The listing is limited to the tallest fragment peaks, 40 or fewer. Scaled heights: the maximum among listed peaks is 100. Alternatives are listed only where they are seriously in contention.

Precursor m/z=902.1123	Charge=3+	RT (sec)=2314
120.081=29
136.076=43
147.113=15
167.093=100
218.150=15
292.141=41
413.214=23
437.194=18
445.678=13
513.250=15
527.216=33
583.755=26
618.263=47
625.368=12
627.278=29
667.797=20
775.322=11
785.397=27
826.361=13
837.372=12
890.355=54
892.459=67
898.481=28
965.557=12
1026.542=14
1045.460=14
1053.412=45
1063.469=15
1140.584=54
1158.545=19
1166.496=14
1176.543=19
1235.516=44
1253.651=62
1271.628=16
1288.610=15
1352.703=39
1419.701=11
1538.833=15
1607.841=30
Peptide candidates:
- RM(+15.99)PC(+71.04)AEDYLSVVLNQLC(+57.02)VLHEK (likely)
Precursor neutral mass: 2703.315 Da
Fragment annotation:
m/z 890.36: b7
m/z 1140.58: y9
m/z 618.26: b10-H2O²⁺
m/z 1053.41: b8
m/z 1235.52: b10-H2O
m/z 136.08: imm. Y
m/z 898.48: y7
m/z 785.40: y6
m/z 583.76: b9²⁺
m/z 413.21: y3
m/z 667.80: b11-H2O²⁺
m/z 147.11: y1
m/z 1538.83: y13
m/z 1166.50: b9
m/z 1026.54: y8
m/z 445.68: b7²⁺
m/z 625.37: y5
m/z 775.32: b6

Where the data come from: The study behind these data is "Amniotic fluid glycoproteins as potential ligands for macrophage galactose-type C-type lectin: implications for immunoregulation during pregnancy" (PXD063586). Species sampled: Homo sapiens. The study tests whether human amniotic fluid glycoproteins bind the macrophage galactose-type C-type lectin (MGL, CLEC10A), a possible immunoregulatory route during pregnancy. Amniotic fluid proteins were isolated by MGL pull-down and by the GalNAc-binding lectins WFL and VVL, and identified by LC-MS/MS. MGL-isolated proteins were also separated by gel into fractions. Enzyme: trypsin. The data come from Orbitrap Exploris 480.